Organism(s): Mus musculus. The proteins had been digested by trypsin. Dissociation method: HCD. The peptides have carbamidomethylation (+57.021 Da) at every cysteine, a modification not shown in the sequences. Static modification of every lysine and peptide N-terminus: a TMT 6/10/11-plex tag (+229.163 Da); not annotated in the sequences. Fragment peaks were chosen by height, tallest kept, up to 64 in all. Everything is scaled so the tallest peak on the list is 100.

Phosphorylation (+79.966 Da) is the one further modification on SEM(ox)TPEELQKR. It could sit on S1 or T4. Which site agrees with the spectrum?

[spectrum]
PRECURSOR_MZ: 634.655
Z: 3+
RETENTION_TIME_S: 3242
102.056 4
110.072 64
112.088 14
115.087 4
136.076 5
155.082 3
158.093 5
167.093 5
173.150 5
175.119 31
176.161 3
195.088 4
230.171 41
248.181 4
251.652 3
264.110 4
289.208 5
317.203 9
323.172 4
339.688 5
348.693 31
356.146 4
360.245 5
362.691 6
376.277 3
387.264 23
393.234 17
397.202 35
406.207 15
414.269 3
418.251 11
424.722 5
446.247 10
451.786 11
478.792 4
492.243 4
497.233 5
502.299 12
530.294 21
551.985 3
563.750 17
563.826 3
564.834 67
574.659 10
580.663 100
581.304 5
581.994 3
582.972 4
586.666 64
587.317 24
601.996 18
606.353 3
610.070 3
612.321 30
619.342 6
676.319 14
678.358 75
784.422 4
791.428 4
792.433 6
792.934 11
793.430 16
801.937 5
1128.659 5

T4 carries the modification: SEM(ox)T(ph)PEELQKR. A fit to b_1 at 317.203 and b_2 at 446.247 is obtained with T4 and not with S1.

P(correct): 0.99
Fragment annotation: {"102.056": "imm(E)", "112.088": "imm(R-NH3)", "158.093": "y_1-NH3", "175.119": "y_1", "230.171": "intact tag", "289.208": "a_1", "317.203": "b_1", "356.146": "internal-PEE", "387.264": "y_4^2", "418.251": "a_2", "446.247": "b_2", "451.786": "y_5^2", "564.834": "y_7^2", "601.996": "precursor-H3PO4^3", "606.353": "y_8-H3PO4^2", "676.319": "b_4-H3PO4", "1128.659": "y_7"}